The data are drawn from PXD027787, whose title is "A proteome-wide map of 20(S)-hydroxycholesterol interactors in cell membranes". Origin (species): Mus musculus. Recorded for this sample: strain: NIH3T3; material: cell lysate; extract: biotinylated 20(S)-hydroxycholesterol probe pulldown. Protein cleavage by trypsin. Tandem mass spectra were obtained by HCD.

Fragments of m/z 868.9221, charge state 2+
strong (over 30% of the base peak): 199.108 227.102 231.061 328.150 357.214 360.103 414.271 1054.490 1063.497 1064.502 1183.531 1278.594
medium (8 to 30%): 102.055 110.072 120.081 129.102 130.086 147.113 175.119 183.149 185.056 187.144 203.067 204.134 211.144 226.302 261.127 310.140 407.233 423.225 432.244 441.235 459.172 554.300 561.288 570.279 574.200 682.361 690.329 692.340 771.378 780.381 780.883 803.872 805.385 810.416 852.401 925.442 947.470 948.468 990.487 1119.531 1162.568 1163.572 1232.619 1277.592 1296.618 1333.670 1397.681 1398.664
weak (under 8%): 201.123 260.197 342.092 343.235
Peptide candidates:
  IPETLEEDQQFM[Oxidation]LK	near certain, 99%
Modified residues: oxidation on M12
Molecular formula: C76H121N17O27S
Explained intensity: 39%
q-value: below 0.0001
Protein match: Translocation protein SEC63 homolog (Sec63, Q8VHE0)
Species: Mus musculus
Observed mass: 1735.830 Da
Residues whose order the peaks leave open: I1-P2, E3-T4, L5-E6
Peak identities: {"int. PET": 328.150, "y8": 1054.490, "y10-H2O": 1278.594, "b2": 211.144, "y10": 1296.618, "y1-H2O": 129.102, "int. PET-H2O": 310.140, "y10-CH4SO": 1232.619, "y9-CH4SO": 1119.531, "y3": 407.233, "E immonium": 102.055, "y4": 554.300, "y7": 925.442, "b4": 441.235, "y8-CH4SO": 990.487, "y1": 147.113, "b4-H2O": 423.225, "a2": 183.149, "F immonium": 120.081, "y11-H2O(2+)": 690.329, "y13-NH3(2+)": 803.872, "y6": 810.416, "y11-CH4SO": 1333.670, "int. PETLE": 570.279, "y5": 682.361, "y1-NH3": 130.086, "y2": 260.197, "y3-CH4SO": 343.235}